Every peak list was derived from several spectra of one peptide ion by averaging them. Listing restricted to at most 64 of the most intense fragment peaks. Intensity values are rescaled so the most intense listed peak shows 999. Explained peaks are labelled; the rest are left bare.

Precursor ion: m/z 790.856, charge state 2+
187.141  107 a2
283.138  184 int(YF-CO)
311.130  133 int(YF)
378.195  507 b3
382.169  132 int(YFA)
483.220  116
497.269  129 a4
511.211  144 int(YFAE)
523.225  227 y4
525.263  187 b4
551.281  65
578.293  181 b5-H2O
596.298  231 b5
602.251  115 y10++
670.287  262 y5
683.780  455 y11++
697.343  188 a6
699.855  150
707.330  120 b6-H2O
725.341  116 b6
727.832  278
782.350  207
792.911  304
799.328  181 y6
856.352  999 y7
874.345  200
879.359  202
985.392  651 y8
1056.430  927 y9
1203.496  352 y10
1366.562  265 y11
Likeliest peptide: TIYFAEGEFC(+57.02)TSR 99%
Mods: carbamidomethylation on C10 | Chemical formula: C70H101N17O23S | Theoretical neutral mass: 1579.6977 Da | Bond coverage: 8 of 12 | Order taken from the database: T1-I2, C10-R13

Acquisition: The sample was obtained from Zea mays. Fragmentation by CID.